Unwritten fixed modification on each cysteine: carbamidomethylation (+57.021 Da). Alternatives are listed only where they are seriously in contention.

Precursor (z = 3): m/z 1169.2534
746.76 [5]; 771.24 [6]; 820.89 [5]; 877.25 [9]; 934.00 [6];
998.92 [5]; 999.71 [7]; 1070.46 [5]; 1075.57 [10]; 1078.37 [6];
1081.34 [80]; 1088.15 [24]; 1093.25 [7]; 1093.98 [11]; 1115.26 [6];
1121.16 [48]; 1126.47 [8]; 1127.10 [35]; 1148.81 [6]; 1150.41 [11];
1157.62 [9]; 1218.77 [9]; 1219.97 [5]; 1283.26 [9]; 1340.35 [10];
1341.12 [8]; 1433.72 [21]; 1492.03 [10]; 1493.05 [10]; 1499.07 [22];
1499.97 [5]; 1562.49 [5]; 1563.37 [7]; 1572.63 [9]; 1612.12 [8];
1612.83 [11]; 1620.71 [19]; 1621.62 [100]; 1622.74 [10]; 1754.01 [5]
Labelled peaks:
1754.01  y17+
934.00  y18++ +L
1093.98  y21++ +GYV
1150.41  y22++ +L
1218.77  y23++ +H
1283.26  y24++ +E
1340.35  y25++ +N
1433.72  y26++ +W
1499.07  y27++ +M
999.71  y27+++
1572.63  y28++ +F
1620.71  y29++ +P
1081.34  y29+++
1070.46  b9+
1562.49  b29++
1563.37  y28-H2O++
877.25  b15++ or y17++
1612.12  y29-H2O++ or y29-NH3++
1621.62  b14-H2O+ or b30-H2O++
Suggested sequence: AGHPFMWNEHLGYVLTCPSN[+0.9840]LGTGLRGGVHVK
Probability: 25%
Competing matches: AGHPFMWNEHLGYVLTCPSNLGTGLR[+0.9840]GGVHVK, probability 10%
Too few site-determining ions to place the modification firmly.
Observed mass: 3504.738 Da

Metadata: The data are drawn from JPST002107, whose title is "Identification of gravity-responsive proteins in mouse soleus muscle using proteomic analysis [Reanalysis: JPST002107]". The sample was prepared from Mus musculus. Proteins were proteolysed with trypsin. Tandem mass spectra were obtained on LTQ Orbitrap Elite by means of CID fragmentation. Fragment masses are of low resolution, good to about 0.5 m/z.